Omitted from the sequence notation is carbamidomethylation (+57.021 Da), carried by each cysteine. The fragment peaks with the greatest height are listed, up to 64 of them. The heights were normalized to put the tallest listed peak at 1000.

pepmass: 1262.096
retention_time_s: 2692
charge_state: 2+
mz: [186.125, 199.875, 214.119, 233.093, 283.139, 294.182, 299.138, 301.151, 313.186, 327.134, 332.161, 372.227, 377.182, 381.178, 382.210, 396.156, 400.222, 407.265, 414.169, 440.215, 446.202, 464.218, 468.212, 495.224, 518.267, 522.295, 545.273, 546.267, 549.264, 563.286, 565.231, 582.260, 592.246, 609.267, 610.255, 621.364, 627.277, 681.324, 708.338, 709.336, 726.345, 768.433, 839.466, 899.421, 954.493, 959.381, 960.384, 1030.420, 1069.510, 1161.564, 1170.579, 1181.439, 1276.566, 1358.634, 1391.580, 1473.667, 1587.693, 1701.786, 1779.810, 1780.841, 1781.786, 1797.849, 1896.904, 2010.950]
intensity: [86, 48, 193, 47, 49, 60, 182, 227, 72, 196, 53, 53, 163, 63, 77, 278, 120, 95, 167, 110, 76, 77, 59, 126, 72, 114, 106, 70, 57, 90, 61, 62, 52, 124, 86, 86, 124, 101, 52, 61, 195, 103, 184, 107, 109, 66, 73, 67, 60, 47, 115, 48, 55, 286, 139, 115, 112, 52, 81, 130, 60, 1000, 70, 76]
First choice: YYSVNVPLNDGMTDDAFVDLFK, 0.99
Calculated monoisotopic mass: 2522.1675 Da | Matched intensity: 71% | Cleavages seen: 17 of 21 | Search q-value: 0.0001 | Precursor neutral mass: 2522.177 Da | Residues the ladder does not order: P7-L8, G11-M12, F21-K22
Peak annotations:
m/z 294.182: y(2) +FK
m/z 407.265: y(3) +L
m/z 522.295: y(4) +D
m/z 621.364: y(5) +V
m/z 768.433: y(6) +F
m/z 839.466: y(7) +A
m/z 954.493: y(8) +D
m/z 1069.510: y(9) +D
m/z 1170.579: y(10) +T
m/z 1358.634: y(12) +GM
m/z 1473.667: y(13) +D
m/z 1587.693: y(14) +N
m/z 1797.849: y(16) +PL
m/z 899.421: y(16)²⁺
m/z 1896.904: y(17) +V
m/z 2010.950: y(18) +N
m/z 327.134: b(2) +YY
m/z 414.169: b(3) +S
m/z 627.277: b(5) +VN
m/z 726.345: b(6) +V
m/z 1779.810: y(16)-H2O
m/z 396.156: b(3)-H2O
m/z 495.224: b(4)-H2O
m/z 609.267: b(5)-H2O
m/z 610.255: b(5)-NH3
m/z 708.338: b(6)-H2O
m/z 299.138: a(2)
m/z 186.125: VN-CO internal
m/z 214.119: VN internal
m/z 283.139: SVN-H2O internal
m/z 301.151: SVN internal
m/z 313.186: VNV internal
m/z 400.222: SVNV internal
m/z 440.215: PLND internal
m/z 464.218: YSVN internal

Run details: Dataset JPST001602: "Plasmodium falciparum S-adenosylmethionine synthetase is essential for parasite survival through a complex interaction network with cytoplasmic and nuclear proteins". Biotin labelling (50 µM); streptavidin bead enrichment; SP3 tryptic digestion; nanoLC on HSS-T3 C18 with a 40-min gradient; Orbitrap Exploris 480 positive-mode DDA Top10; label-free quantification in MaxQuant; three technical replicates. Digestion protease: trypsin. Tandem mass spectra were obtained by HCD.